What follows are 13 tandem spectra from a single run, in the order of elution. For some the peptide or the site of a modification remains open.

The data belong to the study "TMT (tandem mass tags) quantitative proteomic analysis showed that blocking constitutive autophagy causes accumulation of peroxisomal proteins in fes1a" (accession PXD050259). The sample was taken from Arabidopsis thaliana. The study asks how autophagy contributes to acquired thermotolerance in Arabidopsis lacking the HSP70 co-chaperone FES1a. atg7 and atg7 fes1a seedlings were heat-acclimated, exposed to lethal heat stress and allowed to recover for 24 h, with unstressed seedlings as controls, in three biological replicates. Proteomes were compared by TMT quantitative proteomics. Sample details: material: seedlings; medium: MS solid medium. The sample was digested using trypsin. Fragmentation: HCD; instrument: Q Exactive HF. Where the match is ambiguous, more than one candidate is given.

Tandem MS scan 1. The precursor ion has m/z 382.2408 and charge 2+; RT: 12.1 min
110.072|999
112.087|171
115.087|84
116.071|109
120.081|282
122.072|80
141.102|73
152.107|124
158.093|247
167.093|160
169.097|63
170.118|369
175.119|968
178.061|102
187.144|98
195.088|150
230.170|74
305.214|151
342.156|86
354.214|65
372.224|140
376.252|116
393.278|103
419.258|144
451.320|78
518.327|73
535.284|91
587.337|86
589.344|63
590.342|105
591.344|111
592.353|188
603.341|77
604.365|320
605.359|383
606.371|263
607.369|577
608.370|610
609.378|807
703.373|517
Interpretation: unassigned

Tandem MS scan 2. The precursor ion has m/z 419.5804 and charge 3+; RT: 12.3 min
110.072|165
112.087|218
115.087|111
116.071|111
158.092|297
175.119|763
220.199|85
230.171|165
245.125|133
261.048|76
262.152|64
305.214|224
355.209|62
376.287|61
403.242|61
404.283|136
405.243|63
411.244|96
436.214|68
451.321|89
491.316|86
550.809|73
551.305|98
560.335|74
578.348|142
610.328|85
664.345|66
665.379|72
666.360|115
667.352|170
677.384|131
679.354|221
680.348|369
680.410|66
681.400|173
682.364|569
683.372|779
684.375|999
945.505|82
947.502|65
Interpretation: unidentified

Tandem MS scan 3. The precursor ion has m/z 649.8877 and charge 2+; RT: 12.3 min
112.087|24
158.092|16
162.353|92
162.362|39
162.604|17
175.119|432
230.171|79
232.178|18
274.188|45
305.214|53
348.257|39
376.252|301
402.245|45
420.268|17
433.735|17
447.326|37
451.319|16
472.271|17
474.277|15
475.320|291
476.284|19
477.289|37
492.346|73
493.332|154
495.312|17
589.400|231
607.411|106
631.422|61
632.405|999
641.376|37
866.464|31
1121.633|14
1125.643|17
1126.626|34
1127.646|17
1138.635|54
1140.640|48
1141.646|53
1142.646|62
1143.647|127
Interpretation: unidentified

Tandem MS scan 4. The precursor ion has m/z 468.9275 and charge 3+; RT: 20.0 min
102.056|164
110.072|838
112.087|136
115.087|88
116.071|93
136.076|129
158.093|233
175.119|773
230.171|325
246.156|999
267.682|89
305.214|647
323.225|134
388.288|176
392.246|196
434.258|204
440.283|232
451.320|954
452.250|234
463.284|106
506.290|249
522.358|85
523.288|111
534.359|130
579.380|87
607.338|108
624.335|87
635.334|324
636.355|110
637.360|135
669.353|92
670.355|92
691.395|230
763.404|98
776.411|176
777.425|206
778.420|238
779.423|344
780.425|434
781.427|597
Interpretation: [TMTpro]-M[Oxidation]ATSDGAK[TMTpro]
Conf.: 85%
Calculated monoisotopic mass: 1403.7576 Da | Precursor mass error: +2.2 ppm | Backbone bonds with an ion: 6 of 7
Ion assignments:
451.320: y1
522.358: y2
579.380: y3
452.250: b1
523.288: b2
624.335: b3
305.214: intact tag

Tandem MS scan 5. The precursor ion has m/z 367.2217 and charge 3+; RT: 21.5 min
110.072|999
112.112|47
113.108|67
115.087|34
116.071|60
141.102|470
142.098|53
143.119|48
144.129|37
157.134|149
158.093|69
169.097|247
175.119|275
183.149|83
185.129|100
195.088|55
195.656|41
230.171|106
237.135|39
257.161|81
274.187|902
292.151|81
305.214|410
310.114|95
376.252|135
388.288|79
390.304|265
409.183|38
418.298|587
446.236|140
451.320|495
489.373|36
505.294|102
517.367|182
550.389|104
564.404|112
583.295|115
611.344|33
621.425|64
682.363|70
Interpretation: [TMTpro]-IVHGDVR
Conf.: 80%
Ion assignments:
175.119: y1
274.187: y2
446.236: y4
583.295: y5
292.151: y5^2
682.363: y6
418.298: b1
517.367: b2
158.093: y1-NH3
257.161: y2-NH3
390.304: a1
489.373: a2
195.088: internal-HG
237.135: internal-VH
310.114: internal-HGD
409.183: internal-VHGD
110.072: H immonium
305.214: intact tag

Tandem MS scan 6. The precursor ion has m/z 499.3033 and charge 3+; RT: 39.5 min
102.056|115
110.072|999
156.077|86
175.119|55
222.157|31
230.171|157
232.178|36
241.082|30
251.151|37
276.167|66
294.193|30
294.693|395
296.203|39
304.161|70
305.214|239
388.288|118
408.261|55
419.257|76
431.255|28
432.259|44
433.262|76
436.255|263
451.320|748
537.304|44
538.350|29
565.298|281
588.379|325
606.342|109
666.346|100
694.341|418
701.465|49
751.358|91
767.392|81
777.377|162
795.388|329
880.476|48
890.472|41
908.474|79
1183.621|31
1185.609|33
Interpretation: unidentified

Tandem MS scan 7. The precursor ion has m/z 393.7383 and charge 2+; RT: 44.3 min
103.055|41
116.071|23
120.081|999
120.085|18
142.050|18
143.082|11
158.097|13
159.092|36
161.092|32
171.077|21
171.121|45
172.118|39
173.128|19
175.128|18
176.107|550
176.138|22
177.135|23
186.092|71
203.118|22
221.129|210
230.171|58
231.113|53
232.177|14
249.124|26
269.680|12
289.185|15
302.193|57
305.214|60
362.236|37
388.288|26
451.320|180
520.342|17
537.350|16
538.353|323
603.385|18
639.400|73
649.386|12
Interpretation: unknown

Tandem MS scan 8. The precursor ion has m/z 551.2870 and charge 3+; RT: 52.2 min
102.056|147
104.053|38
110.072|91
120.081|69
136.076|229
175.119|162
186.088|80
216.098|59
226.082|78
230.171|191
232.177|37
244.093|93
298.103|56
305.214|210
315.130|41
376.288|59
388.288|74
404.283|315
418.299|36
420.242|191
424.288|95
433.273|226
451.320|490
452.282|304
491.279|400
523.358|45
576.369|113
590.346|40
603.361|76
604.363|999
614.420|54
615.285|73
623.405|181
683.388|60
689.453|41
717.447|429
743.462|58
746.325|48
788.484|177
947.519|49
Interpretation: [TMTpro]-VPLEYMSHTDR
Conf.: 90%
Calculated monoisotopic mass: 1650.8360 Da | Precursor mass error: +1.9 ppm | Backbone bonds with an ion: 6 of 10
Ion assignments:
175.119: y1
615.285: y5
746.325: y6
404.283: b1
614.420: b3
743.462: b4
376.288: a1
102.056: E immonium
104.053: M immonium
110.072: H immonium
136.076: Y immonium
305.214: intact tag

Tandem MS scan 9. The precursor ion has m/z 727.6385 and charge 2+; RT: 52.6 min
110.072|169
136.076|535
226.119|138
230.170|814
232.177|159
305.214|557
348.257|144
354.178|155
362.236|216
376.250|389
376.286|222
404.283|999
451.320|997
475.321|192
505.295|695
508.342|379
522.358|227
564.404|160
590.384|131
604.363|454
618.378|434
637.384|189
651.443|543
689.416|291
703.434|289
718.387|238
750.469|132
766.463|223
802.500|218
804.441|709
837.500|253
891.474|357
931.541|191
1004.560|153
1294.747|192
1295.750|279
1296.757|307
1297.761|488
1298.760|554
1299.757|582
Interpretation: not identified
Several fragments fit a peptide of similar m/z: [TMTpro]-AEIADSIK[TMTpro], charge 2, m/z 727.94; its peaks: y1 451.320, b2 505.295, y2 564.404, b3 618.378, b4 689.416, y4 766.463, b5 804.441, y5 837.500, b6 891.474, b7 1004.560

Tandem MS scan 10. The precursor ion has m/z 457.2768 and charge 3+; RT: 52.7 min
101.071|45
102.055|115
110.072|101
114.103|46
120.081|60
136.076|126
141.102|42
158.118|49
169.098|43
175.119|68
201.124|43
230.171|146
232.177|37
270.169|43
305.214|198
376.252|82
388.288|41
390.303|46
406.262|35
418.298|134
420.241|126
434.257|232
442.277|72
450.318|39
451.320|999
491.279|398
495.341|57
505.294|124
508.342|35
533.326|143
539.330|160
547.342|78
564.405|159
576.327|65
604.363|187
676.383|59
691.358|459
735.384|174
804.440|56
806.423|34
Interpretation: [TMTpro]-DALSDLK[TMTpro]
Conf.: 70%
Other candidates: [TMTpro]-DLSDAIK[TMTpro] (confidence 10%)
Ion assignments under the best match:
451.320: y1
564.405: y2
420.241: b1
491.279: b2
604.363: b3
806.423: b5
305.214: intact tag

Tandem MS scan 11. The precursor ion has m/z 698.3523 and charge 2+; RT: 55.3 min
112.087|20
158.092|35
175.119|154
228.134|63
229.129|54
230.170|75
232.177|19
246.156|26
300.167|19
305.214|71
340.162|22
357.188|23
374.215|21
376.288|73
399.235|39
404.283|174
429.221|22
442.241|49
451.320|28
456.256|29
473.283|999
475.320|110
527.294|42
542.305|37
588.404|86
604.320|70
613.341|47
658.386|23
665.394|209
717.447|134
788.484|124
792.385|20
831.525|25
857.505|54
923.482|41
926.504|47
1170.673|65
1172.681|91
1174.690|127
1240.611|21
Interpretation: [TMTpro]-GWEDFPQGR
Conf.: 60%
Ion assignments:
175.119: y1
229.129: y4^2
604.320: y5
792.385: b4
158.092: y1-NH3
112.087: R-NH3 immonium
305.214: intact tag

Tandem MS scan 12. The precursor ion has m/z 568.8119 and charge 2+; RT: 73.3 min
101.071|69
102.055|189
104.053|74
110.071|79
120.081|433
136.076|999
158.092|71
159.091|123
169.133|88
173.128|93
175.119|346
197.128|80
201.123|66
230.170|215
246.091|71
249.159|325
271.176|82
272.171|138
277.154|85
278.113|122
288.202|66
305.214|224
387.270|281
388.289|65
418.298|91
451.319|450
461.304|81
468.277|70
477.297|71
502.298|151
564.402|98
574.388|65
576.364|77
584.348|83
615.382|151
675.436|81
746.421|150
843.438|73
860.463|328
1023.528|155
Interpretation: no confident match

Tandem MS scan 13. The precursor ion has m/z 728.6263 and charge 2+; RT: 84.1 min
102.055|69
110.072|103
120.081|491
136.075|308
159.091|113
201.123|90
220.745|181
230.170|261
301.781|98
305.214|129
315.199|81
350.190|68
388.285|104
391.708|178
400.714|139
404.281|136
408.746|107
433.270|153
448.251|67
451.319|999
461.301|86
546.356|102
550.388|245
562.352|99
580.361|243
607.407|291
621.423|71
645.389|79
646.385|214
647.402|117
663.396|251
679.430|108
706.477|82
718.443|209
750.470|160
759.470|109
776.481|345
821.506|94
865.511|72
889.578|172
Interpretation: no peptide assigned